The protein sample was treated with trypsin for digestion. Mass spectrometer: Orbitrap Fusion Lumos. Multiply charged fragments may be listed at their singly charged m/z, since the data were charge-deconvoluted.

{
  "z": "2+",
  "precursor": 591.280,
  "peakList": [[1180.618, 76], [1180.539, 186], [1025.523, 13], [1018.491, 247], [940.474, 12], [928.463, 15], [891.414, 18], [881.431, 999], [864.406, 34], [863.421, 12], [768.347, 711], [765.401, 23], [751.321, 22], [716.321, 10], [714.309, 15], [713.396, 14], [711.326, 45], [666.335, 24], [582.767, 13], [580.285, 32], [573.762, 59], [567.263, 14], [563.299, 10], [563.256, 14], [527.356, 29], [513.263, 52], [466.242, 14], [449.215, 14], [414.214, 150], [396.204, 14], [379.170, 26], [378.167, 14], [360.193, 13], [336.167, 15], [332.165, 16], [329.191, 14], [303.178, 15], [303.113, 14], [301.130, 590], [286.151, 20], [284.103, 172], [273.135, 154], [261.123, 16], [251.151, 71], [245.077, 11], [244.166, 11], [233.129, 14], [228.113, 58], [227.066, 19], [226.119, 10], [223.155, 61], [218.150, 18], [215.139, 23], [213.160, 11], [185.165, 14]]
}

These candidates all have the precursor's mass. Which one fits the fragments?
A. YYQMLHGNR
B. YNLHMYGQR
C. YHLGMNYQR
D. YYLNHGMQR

C. Matching the b and y ions to the spectrum gives 1 for A, 3 for B, 10 for C and 2 for D.

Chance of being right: 99%
Marked peaks:
  223.155 int HL-CO
  251.151 int HL
  273.135 a_2
  286.151 y_2-NH3
  301.130 b_2
  303.113 int GMN
  303.178 y_2
  396.204 b_3-H2O
  414.214 b_3
  449.215 y_3-NH3
  466.242 y_3
  563.256 y_4-NH3
  580.285 y_4
  582.767 parent-NH3^2
  711.326 y_5
  716.321 b_6
  751.321 y_6-NH3
  768.347 y_6
  864.406 y_7-NH3
  881.431 y_7
  1018.491 y_8